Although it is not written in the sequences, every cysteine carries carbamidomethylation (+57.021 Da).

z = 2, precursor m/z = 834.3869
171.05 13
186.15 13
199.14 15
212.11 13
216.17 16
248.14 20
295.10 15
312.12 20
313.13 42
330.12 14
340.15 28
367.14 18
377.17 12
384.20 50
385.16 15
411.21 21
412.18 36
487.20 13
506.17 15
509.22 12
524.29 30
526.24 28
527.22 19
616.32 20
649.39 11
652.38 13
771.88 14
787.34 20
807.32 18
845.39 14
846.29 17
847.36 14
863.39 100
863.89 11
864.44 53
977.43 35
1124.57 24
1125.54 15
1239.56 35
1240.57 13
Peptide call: QSNVDFNPNQFETK
Confidence in the match: confident, 99%
Modified residues: none
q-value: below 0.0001
Organism: Trichodesmium erythraeum
Order not shown by the fragments: Q1-S2, P8-N9, T13-K14
Identified fragments: 199.14 b2-17; 216.17 b2; 248.14 y2; 312.12 b3-18; 313.13 b3-17; 330.12 b3; 377.17 y3; 411.21 b4-18; 412.18 b4-17; 506.17 y4-18; 524.29 y4; 526.24 b5-18; 652.38 y5; 787.34 b7-18; 845.39 y7-18; 863.39 y7; 977.43 y8; 1124.57 y9; 1125.54 y9 13C; 1239.56 y10; 1240.57 y10 13C

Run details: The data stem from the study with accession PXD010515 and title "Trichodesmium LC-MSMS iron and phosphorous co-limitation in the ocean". Sample organism: Trichodesmium erythraeum IMS101. Experimental condition: strain: IMS101. The protein sample was treated with trypsin for digestion. MS instrument: Orbitrap Fusion. Expect fragment mass errors of up to 0.5 m/z.